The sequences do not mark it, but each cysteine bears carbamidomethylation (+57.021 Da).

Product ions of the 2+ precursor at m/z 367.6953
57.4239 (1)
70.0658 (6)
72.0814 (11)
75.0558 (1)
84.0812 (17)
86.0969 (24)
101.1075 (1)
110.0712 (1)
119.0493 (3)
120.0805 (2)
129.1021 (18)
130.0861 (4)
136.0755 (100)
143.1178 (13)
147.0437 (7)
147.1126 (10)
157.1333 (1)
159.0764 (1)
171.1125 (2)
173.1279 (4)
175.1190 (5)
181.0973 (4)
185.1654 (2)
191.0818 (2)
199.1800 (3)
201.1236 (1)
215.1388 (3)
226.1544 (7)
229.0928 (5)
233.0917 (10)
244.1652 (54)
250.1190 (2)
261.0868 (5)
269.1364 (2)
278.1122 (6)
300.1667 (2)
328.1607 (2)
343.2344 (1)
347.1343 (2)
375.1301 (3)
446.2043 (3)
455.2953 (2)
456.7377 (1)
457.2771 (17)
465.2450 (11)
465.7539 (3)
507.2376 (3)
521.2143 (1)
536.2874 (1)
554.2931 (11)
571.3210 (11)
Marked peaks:
Imm-P: 70.0658
Imm-V: 72.0814
Imm-K-NH3: 84.0812
Imm-K: 101.1075
y1-H2O: 129.1021
y1-NH3: 130.0861
Imm-Y: 136.0755
y1: 147.1126
y2-H2O: 226.1544
internal NGG: 229.0928
y2: 244.1652
a2: 250.1190
b2-NH3: 261.0868
b2: 278.1122
internal NGGV: 328.1607
y3: 343.2344
b4-NH3: 375.1301
y5: 457.2771
y6-NH3: 554.2931
y6: 571.3210
Rank 1: YNGGVPK
Certainty: 99%
PTMs: none
Molecular formula: C33H51N9O10
Precursor error: +0.2 ppm
Backbone bonds with an ion: 5 of 6
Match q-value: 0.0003
Order taken from the database: none

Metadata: Protease: trypsin.